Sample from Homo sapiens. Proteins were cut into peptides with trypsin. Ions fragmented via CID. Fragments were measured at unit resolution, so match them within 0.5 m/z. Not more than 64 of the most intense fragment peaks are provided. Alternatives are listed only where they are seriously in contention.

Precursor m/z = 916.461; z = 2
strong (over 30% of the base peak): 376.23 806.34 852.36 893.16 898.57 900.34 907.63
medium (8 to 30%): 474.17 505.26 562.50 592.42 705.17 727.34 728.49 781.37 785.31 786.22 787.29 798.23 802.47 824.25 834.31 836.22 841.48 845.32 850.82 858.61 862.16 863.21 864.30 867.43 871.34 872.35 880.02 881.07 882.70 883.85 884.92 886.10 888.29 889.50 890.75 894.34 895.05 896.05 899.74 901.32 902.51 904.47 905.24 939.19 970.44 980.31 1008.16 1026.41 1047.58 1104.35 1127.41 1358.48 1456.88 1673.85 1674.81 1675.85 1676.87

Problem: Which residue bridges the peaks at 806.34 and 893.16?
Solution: The spacing comes out at 86.82. That corresponds to serine (S), residue mass 87.03.

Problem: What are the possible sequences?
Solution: [TMT6plex]-EDC[Carbamidomethyl]AFSSPFWK[TMT6plex], probability 99%

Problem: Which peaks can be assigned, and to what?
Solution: y1 376.23, b2 474.17, b4 705.17, y4 806.34, b5-H2O 834.31, b5 852.36, y5 893.16, y5 isotope 894.34, p-H2O^2+ 907.63, b6 939.19, y6 980.31, b7 1026.41, y7 1127.41, y9 1358.48

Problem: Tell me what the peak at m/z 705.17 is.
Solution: The peak at m/z 705.17 is assigned to b4, which represents the first 4 residues (EDCA), charge 1+.

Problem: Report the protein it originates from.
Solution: Stonin-1 (STON1, Q9Y6Q2), residues 178 to 188.

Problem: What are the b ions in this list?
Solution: b2, b4, b5, b6 and b7.